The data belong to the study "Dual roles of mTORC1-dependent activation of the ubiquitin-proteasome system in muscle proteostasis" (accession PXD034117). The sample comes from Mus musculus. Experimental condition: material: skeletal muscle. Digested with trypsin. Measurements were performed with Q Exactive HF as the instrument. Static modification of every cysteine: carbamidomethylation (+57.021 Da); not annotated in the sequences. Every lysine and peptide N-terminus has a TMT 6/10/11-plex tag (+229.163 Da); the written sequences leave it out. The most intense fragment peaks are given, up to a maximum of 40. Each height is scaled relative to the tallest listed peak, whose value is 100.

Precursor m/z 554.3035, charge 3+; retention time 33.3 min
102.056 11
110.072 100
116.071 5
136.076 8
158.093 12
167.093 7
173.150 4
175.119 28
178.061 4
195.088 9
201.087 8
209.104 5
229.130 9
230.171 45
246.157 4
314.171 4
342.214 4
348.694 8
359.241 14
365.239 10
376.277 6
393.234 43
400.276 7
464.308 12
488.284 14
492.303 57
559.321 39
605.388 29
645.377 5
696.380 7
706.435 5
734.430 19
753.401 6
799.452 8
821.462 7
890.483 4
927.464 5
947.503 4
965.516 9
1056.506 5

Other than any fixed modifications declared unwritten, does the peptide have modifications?
No reportable modification.

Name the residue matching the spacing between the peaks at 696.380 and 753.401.
The match is glycine (G): gap 57.021, residue mass 57.021.

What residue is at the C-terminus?
R, that is, arginine.

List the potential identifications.
1) YVIESSGHAELAR	secure

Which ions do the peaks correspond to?
102.06 imm. E, 110.07 imm. H, 136.08 imm. Y, 158.09 y1-NH3+, 167.09 internal-GH-CO, 175.12 y1+, 195.09 internal-GH, 201.09 internal-AE, 209.10 internal-HA, 229.13 y2-NH3+, 230.17 cleaved tag, 246.16 y2+, 314.17 internal-AEL, 342.21 y3-NH3+, 348.69 y6++, 359.24 y3+, 365.24 a1+, 393.23 b1+, 464.31 a2+, 488.28 y4+, 492.30 b2+, 559.32 y5+, 605.39 b3+, 696.38 y6+, 706.44 a4+, 734.43 b4+, 753.40 y7+, 821.46 b5+, 890.48 b6-H2O+, 927.46 y9+, 947.50 b7-H2O+, 965.52 b7+, 1056.51 y10+